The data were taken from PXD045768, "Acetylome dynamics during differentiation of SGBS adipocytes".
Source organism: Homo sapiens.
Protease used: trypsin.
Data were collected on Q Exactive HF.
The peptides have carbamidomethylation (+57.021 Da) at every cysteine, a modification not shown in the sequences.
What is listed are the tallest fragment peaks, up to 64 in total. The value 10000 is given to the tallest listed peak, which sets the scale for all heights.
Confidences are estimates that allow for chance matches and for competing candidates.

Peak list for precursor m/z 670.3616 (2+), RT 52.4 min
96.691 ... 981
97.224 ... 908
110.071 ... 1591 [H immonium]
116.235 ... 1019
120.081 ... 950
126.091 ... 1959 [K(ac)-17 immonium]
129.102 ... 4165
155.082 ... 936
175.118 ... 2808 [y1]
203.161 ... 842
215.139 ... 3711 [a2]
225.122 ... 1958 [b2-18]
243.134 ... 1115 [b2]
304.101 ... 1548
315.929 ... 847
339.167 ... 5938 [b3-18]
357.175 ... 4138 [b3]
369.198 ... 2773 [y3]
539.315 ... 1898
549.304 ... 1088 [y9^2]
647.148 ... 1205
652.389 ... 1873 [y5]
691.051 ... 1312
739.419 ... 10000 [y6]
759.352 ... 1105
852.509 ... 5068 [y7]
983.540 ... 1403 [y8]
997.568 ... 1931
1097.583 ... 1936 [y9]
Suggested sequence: ELNMLSLK(ac)GHR, probability 99%
Modified residues: acetylation on K8 | Monoisotopic mass: 1338.7078 Da | Precursor mass error: +0.6 ppm | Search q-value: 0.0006 | Source protein: Phosphoserine aminotransferase (PSAT1, Q9Y617)